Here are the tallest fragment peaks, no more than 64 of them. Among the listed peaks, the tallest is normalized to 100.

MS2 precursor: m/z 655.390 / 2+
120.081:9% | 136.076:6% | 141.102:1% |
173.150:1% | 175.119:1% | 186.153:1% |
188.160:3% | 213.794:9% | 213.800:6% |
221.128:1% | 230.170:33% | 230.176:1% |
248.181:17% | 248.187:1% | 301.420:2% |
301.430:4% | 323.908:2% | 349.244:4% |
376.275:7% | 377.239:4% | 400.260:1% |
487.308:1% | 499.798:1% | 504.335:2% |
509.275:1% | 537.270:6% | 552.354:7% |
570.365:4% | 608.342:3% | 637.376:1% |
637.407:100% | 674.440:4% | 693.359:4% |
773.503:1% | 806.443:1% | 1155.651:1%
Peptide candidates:
- [TMT6plex]-FC[Carbamidomethyl]VGLQK[TMT6plex] (0.99)
Mods: a TMT 6/10/11-plex tag on the N-terminus, carbamidomethylation on C2 and a TMT 6/10/11-plex tag on K7
Calculated monoisotopic mass: 1308.7630 Da
Explained intensity: 32%
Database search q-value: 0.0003
Protein match: Creatine kinase M-type (Ckm, P07310)
Organism: Mus musculus
Fragment matches:
ion	m/z
Imm-F	120.08
cleaved tag	230.17
a1+	349.24
y1+	376.28
b1+	377.24
y2-NH3+	487.31
y2+	504.34
a2+	509.28
b2+	537.27
a3+	608.34
y4+	674.44
b4+	693.36
y5+	773.50
b5+	806.44

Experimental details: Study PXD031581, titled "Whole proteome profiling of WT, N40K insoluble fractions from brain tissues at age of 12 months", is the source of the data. Organism: Mus musculus. Sample details: run type: fraction series; material: hippocampus; time: 12 months of age; extract: RIPA-insoluble fraction (8 M urea, 2% SDS); tmt mix: wild type and N40K transgenic; fraction: 29. The digest was prepared with trypsin. Instrument: Q Exactive HF; fragmentation: HCD.